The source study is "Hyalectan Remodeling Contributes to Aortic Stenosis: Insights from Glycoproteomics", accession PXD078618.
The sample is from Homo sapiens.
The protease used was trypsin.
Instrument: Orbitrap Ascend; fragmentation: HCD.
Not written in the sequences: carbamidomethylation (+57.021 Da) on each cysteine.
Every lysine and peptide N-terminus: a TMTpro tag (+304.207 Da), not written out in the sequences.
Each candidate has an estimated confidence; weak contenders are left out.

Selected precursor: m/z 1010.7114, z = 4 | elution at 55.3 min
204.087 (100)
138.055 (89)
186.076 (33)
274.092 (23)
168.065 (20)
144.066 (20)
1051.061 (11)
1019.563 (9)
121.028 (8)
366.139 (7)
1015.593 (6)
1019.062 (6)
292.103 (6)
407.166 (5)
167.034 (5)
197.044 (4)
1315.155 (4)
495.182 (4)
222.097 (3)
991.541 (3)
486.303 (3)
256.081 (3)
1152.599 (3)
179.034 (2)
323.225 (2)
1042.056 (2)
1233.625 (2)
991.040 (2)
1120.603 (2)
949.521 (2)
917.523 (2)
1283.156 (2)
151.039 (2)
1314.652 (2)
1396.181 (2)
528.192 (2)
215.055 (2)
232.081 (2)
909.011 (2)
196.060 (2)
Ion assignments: none
Likeliest peptide: unidentified
Measured neutral mass: 4038.816 Da